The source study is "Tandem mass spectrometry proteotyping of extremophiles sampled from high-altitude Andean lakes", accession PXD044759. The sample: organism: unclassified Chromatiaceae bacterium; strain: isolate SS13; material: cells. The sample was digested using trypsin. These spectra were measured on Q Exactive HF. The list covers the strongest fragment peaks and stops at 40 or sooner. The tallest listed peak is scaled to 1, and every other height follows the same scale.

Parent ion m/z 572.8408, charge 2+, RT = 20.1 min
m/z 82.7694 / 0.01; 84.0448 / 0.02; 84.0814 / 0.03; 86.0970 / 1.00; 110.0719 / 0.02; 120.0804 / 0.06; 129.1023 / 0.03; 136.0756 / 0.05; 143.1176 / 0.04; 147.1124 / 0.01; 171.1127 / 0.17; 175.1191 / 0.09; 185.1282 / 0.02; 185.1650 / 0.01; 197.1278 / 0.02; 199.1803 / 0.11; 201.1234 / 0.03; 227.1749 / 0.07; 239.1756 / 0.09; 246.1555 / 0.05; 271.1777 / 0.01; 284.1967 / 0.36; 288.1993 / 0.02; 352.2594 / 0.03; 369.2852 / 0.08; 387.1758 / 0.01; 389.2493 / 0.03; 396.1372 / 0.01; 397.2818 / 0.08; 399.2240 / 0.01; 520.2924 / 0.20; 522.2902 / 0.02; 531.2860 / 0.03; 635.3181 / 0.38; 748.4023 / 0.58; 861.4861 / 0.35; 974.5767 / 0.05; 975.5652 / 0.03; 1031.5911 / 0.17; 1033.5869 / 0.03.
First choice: IGLLLDMTLR, 0.99
Mods: none | Molecular formula: C51H93N13O14S | Intensity explained: 86% | Cleavages seen: 9 of 9 | Observed mass: 1143.667 Da
Fragment assignments:
ion	m/z
imm(L/I)	86.0970
y6	748.4023
y5	635.3181
b3	284.1967
y7	861.4861
y4	520.2924
b2	171.1127
y9	1031.5911
int(LL-CO)	199.1803
y1	175.1191
a4	369.2852
b4	397.2818
int(LL)	227.1749
y8	974.5767
a2	143.1176
y3	389.2493
y2	288.1993
y2-NH3	271.1777